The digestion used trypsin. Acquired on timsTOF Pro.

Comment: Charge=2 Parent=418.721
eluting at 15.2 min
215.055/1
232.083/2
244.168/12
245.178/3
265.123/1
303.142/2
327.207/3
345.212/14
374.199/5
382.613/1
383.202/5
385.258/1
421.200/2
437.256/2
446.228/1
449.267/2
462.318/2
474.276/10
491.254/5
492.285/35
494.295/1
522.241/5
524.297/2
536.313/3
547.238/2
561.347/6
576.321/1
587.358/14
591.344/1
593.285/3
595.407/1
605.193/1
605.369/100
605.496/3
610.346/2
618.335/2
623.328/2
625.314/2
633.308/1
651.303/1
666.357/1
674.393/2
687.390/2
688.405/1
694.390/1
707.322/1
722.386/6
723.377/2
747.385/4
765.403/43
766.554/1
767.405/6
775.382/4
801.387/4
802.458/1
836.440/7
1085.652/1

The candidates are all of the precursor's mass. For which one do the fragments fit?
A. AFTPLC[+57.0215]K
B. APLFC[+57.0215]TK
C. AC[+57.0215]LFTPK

AC[+57.0215]LFTPK, labeled C.

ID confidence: secure, 99%
Fragment annotation:
mz,ion
244.168,y2
345.212,y3
492.285,y4
605.369,y5
765.403,y6
383.202,y6²⁺
593.285,b5
327.207,y3-H2O
474.276,y4-H2O
587.358,y5-H2O
747.385,y6-H2O
374.199,y6-H2O²⁺
836.440,prec
522.241,internal C[+57.0215]LFT